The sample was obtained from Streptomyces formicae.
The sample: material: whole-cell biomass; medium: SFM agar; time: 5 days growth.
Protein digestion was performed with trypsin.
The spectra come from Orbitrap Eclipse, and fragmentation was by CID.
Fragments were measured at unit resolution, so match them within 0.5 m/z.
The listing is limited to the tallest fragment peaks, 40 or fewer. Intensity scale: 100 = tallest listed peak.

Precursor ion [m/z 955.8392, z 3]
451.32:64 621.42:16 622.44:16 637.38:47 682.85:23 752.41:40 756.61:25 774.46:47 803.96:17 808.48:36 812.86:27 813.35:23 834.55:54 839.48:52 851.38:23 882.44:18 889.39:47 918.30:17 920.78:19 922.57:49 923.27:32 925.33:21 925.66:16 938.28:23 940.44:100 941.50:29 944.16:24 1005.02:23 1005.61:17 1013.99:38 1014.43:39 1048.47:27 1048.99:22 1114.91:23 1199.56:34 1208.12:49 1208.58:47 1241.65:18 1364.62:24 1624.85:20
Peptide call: (tmtpro)-INEIDGDW(kyn)LFLSTLTSDGEK(tmtpro)
Reliability: 0.35
Fragment ions:
y1: 451.32
y9^2+: 621.42
y3: 637.38
b9^2+: 682.85
y4: 752.41
b10^2+: 756.61
b4: 774.46
b11-18^2+: 803.96
b11^2+: 812.86
y5: 839.48
b5: 889.39
y6: 940.44
y6 iso1: 941.50
b15-18^2+: 1005.02
b15^2+: 1014.43
b16-18^2+: 1048.47
b17^2+: 1114.91
b19^2+: 1208.12
y9: 1241.65
b9: 1364.62
b11: 1624.85